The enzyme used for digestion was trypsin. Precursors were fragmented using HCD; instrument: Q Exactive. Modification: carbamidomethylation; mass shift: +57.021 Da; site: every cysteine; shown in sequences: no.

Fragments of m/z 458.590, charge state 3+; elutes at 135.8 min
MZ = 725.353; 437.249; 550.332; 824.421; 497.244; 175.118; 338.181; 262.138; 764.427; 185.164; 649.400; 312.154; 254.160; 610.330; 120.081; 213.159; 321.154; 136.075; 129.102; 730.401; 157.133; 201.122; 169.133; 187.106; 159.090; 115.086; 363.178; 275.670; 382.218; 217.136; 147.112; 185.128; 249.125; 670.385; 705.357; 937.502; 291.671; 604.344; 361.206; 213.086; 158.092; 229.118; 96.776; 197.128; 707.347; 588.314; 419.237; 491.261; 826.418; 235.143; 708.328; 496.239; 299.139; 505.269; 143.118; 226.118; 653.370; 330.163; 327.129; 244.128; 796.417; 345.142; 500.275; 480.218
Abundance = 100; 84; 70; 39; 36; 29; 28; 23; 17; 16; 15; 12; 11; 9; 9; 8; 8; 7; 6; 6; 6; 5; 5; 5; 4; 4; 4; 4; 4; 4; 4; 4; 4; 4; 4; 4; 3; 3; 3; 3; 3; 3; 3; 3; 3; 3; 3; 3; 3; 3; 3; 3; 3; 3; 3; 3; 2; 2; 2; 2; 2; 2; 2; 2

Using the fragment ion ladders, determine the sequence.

The precursor's neutral mass is 1372.748 Da, given m/z 458.590 and charge 3+.

We read the y series from the C-terminus, starting from water plus a proton (19.018):
y1 175.118: +156.100 = R
y2 338.181: +163.063 = Y
y3 437.249: +99.068 = V
y4 550.332: +113.083 = L/I
y5 649.400: +99.068 = V
y6 764.427: +115.027 = D
Delta (MH+ - last y): 609.33 = an unresolved gap

b series from the N-terminal end, starting value H+ (1.007):
b2 254.160: +253.153 = a mass that would fit P + R
b3 382.218: +128.058 = Q
b4 497.244: +115.026 = D
b5 610.330: +113.086 = L/I
b6 725.353: +115.023 = D
b7 824.421: +99.068 = V
b8 937.502: +113.081 = L/I
From the last b ion to the whole peptide (MH+ - H2O): 418.24 = an unresolved gap

So far the sequence reads {253.153}QDLDVLVYR, with masses in place of the unread parts. Each L may be isoleucine.

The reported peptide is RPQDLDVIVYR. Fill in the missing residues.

Gap 253.153 -> RP (253.154)
Total: 1372.746 Da calculated, 1372.748 Da from the precursor.

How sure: almost certain
Ion assignments: y1 (175.118), y2 (338.181), y3 (437.249), y4 (550.332), y4 2+ (275.670), y5 (649.400), y6 (764.427), b2 (254.160), b3 (382.218), b4 (497.244), b4 2+ (249.125), b5 (610.330), b6 (725.353), b6 2+ (363.178), b7 (824.421), b8 (937.502), y1-NH3 (158.092), y2-NH3 (321.154), y3-H2O (419.237), b4-NH3 (480.218), b6-H2O (707.347), b6-NH3 (708.328), int VI-CO (185.164), int DL-CO (201.122), int VI (213.159), int PQ (226.118), int DL (229.118), Imm-Y (136.075)